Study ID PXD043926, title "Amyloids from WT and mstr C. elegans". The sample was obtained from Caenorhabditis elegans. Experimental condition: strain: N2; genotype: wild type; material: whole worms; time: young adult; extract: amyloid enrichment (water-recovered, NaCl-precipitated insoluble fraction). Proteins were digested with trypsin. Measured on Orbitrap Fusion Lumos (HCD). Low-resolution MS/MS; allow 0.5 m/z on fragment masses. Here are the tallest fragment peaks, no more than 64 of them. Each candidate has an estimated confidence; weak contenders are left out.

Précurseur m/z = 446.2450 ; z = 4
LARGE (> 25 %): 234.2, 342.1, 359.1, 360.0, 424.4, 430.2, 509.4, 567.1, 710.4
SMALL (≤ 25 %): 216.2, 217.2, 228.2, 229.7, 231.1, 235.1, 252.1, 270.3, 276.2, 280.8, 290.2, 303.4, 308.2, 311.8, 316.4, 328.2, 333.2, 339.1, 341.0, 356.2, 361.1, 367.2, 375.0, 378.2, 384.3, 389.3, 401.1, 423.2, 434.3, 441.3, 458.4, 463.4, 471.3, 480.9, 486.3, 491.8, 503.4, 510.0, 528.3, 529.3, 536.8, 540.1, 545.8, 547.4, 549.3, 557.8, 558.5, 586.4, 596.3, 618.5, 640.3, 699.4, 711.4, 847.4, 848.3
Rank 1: FKLNFDGLHYLTVSK
ID confidence: secure, 99%
Mods: none
Calculated mass: 1780.9512 Da
Error: -0.2 ppm
Share of listed intensity explained: 43%
Source protein: Kettin homolog (ketn-1, V6CLP5)
Position in protein: 4144-4158
Taxon: Caenorhabditis elegans
Observed mass: 1780.951 Da
Stretches of unproven order: F1-K2, S14-K15
Assignments: 216.2 (y2-H2O+) | 234.2 (y2+) | 252.1 (b4++) | 276.2 (b2+) | 333.2 (y3+) | 389.3 (b3+) | 424.4 (y7++) | 434.3 (y4+) | 480.9 (y8++) | 486.3 (b4-NH3+) | 503.4 (b4+) | 509.4 (y9++) | 536.8 (b9++) | 547.4 (y5+) | 567.1 (y10++) | 618.5 (b10++) | 640.3 (y11++) | 710.4 (y6+) | 711.4 (y6+ M+1) | 847.4 (y7+) | 848.3 (y7+ M+1)